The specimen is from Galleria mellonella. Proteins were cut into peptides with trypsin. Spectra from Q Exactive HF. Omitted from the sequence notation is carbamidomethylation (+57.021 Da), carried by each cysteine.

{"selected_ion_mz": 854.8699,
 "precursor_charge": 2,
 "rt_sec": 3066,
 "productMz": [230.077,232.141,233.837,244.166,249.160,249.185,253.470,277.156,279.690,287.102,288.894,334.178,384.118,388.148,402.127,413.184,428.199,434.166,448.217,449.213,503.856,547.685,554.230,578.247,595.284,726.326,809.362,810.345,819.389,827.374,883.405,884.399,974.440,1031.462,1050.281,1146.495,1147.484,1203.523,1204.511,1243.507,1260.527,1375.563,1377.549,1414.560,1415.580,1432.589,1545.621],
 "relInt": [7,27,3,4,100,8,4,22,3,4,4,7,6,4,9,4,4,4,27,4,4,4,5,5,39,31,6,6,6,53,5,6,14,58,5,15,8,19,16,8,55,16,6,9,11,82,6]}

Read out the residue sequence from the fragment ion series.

Precursor (2+) at m/z 854.8699: neutral mass 1707.725 Da.

y series (read from the C-terminus; start 19.018, water plus a proton):
y2 232.141: +213.123 = a mass that would fit G + R, or N + V
y4 448.217: +216.076 = a mass that would fit D + T, or E + S
y5 595.284: +147.067 = F
y6 726.326: +131.042 = M
y7 827.374: +101.048 = T
y8 974.440: +147.066 = F
y9 1031.462: +57.022 = G
y10 1146.495: +115.033 = D
y11 1203.523: +57.028 = G
y12 1260.527: +57.004 = G
y13 1375.563: +115.036 = D
y14 1432.589: +57.026 = G
Delta mass, final y ion to intact peptide (MH+): 276.14 = a mass that would fit L/I + Y

Take a proton (1.007) as the start and read the b series from the N-terminus:
b2 277.156: +276.149 = a mass that would fit L/I + Y
b3 334.178: +57.022 = G

From these steps alone: [gap 276.149]GDGGDGFTMF[gap 216.076][gap 213.123].

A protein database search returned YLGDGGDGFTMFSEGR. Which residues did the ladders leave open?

YL weighs 276.147, for the gap of 276.149.
SE weighs 216.075, for the gap of 216.076.
GR weighs 213.123, for the gap of 213.123.
Whole peptide: calculated 1707.720 Da, measured 1707.725.

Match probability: 99%
Ions assigned: 232.141 -> y_2, 448.217 -> y_4, 595.284 -> y_5, 726.326 -> y_6, 827.374 -> y_7, 974.440 -> y_8, 1031.462 -> y_9, 1146.495 -> y_10, 1203.523 -> y_11, 1260.527 -> y_12, 1375.563 -> y_13, 1432.589 -> y_14, 277.156 -> b_2, 334.178 -> b_3, 809.362 -> y_7-H2O, 810.345 -> y_7-NH3, 1414.560 -> y_14-H2O, 1243.507 -> b_12-H2O, 249.160 -> a_2, 230.077 -> GDG internal, 287.102 -> GDGG internal